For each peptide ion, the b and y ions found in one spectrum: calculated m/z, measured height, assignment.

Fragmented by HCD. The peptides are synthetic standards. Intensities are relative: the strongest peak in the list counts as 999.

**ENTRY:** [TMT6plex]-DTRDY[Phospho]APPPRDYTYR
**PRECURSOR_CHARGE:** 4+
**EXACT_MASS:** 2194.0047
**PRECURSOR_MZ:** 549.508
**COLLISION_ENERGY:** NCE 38
Product m/z;abundance;Ion
175.119;250;y(1)
301.677;80;b(3)^2+
338.182;40;y(2)
345.197;949;b(1)
359.190;150;b(4)^2+
388.865;40;y(9)^3+
439.230;60;y(3)
446.245;30;b(2)
480.705;150;b(5)^2+
485.741;60;y(7)^2+
493.571;50;b(10)^3+
516.223;829;b(6)^2+
531.914;130;b(11)^3+
534.267;240;y(8)^2+
564.750;120;b(7)^2+
582.793;450;y(9)^2+
583.930;20;y(13)^3+
586.268;40;b(12)^3+
602.293;160;y(4)
613.276;30;b(8)^2+
617.612;999;y(14)^3+
619.951;80;b(13)^3+
674.305;60;b(14)^3+
717.320;110;y(5)
739.827;60;y(11)^2+
797.340;60;y(12)^2+
$$$$

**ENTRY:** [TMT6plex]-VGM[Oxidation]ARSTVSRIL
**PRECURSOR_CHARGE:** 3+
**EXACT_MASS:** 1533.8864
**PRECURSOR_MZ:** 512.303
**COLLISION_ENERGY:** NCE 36
Product m/z;abundance;Ion
132.102;350;y(1)
245.186;200;y(2)
329.239;250;b(1)
380.720;250;b(5)^2+
386.260;350;b(2)
401.287;100;y(3)
466.288;100;y(8)^2+
474.760;250;b(7)^2+
488.319;849;y(4)
501.806;899;y(9)^2+
524.295;500;b(8)^2+
533.295;450;b(3)
567.811;200;b(9)^2+
587.388;699;y(5)
603.835;250;y(11)^2+
604.333;300;b(4)
688.435;699;y(6)
775.467;999;y(7)
$$$$

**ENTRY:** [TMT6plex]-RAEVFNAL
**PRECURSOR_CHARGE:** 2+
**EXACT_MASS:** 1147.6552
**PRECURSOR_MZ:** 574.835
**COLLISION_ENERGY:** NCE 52
Product m/z;abundance;Ion
132.102;553;y(1)
203.139;128;y(2)
343.213;191;b(4)^2+
386.271;425;b(1)
416.748;106;b(5)^2+
457.308;170;b(2)
473.769;64;b(6)^2+
586.351;999;b(3)
685.419;213;b(4)
832.488;43;b(5)
$$$$